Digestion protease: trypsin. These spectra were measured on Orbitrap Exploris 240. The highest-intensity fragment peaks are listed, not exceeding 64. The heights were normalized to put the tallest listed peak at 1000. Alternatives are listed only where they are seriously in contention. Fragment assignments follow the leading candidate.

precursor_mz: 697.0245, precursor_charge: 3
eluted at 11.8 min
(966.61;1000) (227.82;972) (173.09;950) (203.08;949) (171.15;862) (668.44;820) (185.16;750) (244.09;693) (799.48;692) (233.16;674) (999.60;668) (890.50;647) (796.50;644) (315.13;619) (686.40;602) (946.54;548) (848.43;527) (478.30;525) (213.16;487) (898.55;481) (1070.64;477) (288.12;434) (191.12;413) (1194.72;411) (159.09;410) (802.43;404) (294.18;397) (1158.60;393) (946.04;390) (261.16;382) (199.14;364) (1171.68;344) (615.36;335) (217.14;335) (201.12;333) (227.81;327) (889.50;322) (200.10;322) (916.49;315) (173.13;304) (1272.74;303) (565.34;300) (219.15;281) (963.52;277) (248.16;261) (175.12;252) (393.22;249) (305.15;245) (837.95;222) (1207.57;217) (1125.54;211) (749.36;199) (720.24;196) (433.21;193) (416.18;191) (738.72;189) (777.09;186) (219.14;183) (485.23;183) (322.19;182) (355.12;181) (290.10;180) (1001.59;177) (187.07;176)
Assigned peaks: 173.09: b2 | 244.09: int(AGD) | 799.48: y7 | 999.60: y9 | 315.13: int(ADQ) | 686.40: y6 | 478.30: y4 | 898.55: y8 | 1070.64: y10 | 288.12: b3 | 294.18: y2 | 1171.68: y11 | 615.36: y5 | 1272.74: y12 | 393.22: int(LAHA) | 416.18: b4 | 322.19: int(LAH)
Peptide candidates:
1. TADQAGDGTTTATVLAHAIFK (0.99)
PTMs: none; Elemental formula: C90H145N25O32; Monoisotopic mass: 2088.0487 Da; Mass error: +1.4 ppm; Share of listed intensity explained: 30%; Bond coverage: 13 of 20; Protein match: Chaperonin GroEL (groEL, O69289); Stretches of unproven order: T1-A2, A5-T9, A18-I19, F20-K21